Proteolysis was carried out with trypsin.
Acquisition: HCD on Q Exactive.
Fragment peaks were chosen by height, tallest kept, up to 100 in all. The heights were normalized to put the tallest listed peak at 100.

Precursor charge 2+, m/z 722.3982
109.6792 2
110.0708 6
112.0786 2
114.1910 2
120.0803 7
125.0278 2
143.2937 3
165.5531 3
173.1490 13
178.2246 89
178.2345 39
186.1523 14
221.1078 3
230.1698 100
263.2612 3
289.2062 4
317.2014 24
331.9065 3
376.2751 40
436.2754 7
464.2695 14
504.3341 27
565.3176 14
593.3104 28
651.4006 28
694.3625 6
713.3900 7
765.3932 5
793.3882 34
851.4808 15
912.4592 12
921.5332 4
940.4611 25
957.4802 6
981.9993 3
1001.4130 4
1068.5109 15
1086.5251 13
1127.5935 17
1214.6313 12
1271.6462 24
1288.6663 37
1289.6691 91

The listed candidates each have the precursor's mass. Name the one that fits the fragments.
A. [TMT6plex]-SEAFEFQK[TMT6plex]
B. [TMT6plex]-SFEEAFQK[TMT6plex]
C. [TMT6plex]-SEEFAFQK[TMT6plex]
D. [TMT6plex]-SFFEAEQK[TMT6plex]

It's B: [TMT6plex]-SFEEAFQK[TMT6plex]. For the b and y ions, the match counts are 9 for A, 11 for B, 8 for C and 7 for D.

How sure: almost certain, 99%
Ions assigned: 120.0803 = F immonium | 230.1698 = tag ion | 289.2062 = a1 | 317.2014 = b1 | 376.2751 = y1 | 436.2754 = a2 | 464.2695 = b2 | 504.3341 = y2 | 565.3176 = a3 | 593.3104 = b3 | 651.4006 = y3 | 713.3900 = p-H2O++ | 765.3932 = a5 | 793.3882 = b5 | 851.4808 = y5 | 912.4592 = a6 | 940.4611 = b6 | 1068.5109 = b7 | 1127.5935 = y7